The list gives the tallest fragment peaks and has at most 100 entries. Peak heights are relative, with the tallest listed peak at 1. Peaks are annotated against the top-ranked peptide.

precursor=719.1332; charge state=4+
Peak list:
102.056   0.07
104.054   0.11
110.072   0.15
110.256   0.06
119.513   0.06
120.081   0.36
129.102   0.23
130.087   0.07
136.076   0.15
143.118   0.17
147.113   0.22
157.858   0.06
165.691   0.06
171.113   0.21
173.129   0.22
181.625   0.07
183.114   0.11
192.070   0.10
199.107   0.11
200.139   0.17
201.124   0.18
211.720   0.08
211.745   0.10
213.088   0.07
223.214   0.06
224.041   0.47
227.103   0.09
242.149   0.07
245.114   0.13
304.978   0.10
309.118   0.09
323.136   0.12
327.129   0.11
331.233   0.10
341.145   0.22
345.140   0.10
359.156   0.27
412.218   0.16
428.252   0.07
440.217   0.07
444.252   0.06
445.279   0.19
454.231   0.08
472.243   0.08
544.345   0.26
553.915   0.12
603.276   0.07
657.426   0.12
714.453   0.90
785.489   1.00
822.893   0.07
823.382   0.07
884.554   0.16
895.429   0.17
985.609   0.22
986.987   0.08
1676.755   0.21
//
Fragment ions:
* 110.072 = immonium H
* 120.081 = immonium F
* 129.102 = y(1)-H2O
* 130.087 = y(1)-NH3
* 143.118 = int VA-CO
* 147.113 = y(1)
* 171.113 = int VA
* 173.129 = int VT-CO
* 183.114 = int VT-H2O
* 201.124 = int VT
* 227.103 = b(2)-H2O
* 242.149 = int AGL
* 245.114 = b(2)
* 331.233 = y(3)
* 341.145 = b(3)-H2O
* 359.156 = b(3)
* 428.252 = y(4)-NH3
* 445.279 = y(4)
* 454.231 = b(4)-H2O
* 472.243 = b(4)
* 544.345 = y(5)
* 657.426 = y(6)
* 714.453 = y(7)
* 785.489 = y(8)
* 884.554 = y(9)
* 895.429 = b(16)(2+)
* 985.609 = y(10)
* 986.987 = b(18)-NH3(2+)
* 1676.755 = b(15)
Putative IDs: {"E(+14.02)TNIPVFHDDQHGTAIVTVAGLVNALK": "strong"}
Order not fixed by the main ion series: E1-T2, P5-A15, A25-L26

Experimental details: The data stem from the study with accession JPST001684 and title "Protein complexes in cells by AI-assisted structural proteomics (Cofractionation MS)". The sample was prepared from Bacillus subtilis subsp. subtilis str. 168. Recorded for this sample: strain: 168. Enzyme used for proteolysis: trypsin. Measurements were performed with Q Exactive as the instrument.